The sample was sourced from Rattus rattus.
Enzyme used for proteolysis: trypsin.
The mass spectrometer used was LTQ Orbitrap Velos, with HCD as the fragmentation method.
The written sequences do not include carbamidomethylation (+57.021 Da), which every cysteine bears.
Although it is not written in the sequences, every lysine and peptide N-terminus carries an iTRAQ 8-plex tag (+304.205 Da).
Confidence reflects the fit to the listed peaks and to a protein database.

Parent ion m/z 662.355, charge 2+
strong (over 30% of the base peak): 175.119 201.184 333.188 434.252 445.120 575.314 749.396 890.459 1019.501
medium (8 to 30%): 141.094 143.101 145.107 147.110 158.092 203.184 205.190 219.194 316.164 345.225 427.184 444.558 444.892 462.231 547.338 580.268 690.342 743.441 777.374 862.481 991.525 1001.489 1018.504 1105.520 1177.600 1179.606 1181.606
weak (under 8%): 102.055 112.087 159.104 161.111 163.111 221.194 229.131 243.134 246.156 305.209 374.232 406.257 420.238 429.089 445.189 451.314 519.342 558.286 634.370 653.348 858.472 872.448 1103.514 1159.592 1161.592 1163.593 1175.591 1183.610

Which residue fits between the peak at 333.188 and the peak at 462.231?
The peaks are 129.043 apart, matching glutamate (E) with residue mass 129.043.

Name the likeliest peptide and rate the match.
ELSDLESAR [firm]

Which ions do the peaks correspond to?
175.119 [y1], 246.156 [y2], 333.188 [y3], 462.231 [y4], 575.314 [y5], 690.342 [y6], 777.374 [y7], 890.459 [y8], 434.252 [b1], 547.338 [b2], 634.370 [b3], 749.396 [b4], 862.481 [b5], 991.525 [b6], 158.092 [y1-NH3], 229.131 [y2-NH3], 316.164 [y3-NH3], 558.286 [y5-NH3], 872.448 [y8-H2O], 406.257 [a1], 519.342 [a2], 653.348 [precursor-H2O++], 243.134 [internal LE], 445.189 [internal SDLE], 102.055 [immonium E], 112.087 [immonium R-NH3], 305.209 [cleaved tag]

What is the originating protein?
Multifunctional protein CAD (Cad, A0A8I5ZMM2, Rattus norvegicus), residues 1146 to 1154.

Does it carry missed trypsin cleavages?
It has none.

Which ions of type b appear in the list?
b1, b2, b3, b4, b5 and b6.

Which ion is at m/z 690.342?
The ion y6 accounts for m/z 690.342: the last 6 residues (DLESAR), charge 1+.